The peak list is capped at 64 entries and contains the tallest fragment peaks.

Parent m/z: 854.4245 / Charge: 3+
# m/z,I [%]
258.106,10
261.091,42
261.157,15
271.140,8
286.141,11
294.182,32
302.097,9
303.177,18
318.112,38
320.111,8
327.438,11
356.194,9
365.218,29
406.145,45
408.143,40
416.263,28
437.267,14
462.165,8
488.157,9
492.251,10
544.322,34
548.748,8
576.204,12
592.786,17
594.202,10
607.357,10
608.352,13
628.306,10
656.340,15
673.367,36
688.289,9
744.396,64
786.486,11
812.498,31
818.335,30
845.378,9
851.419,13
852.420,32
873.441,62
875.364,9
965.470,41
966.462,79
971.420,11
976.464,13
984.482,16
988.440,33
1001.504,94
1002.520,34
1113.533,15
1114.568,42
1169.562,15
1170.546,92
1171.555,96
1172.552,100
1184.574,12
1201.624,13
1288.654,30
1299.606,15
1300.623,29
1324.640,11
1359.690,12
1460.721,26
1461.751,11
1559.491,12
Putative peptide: N(deam)GESMLNAGLITASSLQEAEQLQR 0.95
PTMs: deamidation on N1 | Calculated monoisotopic mass: 2560.2439 Da | Intensity explained: 36% | Bond coverage: 16 of 23 | From protein: Triple functional domain protein (TRIO, O75962) | Residues: 925-948 | Species: Homo sapiens | Precursor neutral mass: 2560.252 Da | Residues whose order the peaks leave open: N1-E3, S4-A8, Q23-R24
Fragment annotation: 302.097: b3 | 303.177: y2 | 356.194: LNAG internal | 416.263: y3 | 492.251: y8-H2O(2+) | 544.322: y4 | 656.340: y5-NH3 | 673.367: y5 | 744.396: y6 | 818.335: b8 | 873.441: y7 | 875.364: b9 | 971.420: b10-NH3 | 984.482: y8-NH3 | 988.440: b10 | 1001.504: y8 | 1114.568: y9 | 1184.574: b12-H2O | 1201.624: y10 | 1288.654: y11 | 1359.690: y12 | 1460.721: y13

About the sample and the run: Biological source: Homo sapiens. Experimental condition: run type: fraction series; material: cell lysate tryptic digest; method: 2D SCX-RP UHPLC-MS/MS, long gradients; fraction: SCX 5 mM salt step. The peptides result from digestion with trypsin. The technique used to fragment the peptides was HCD.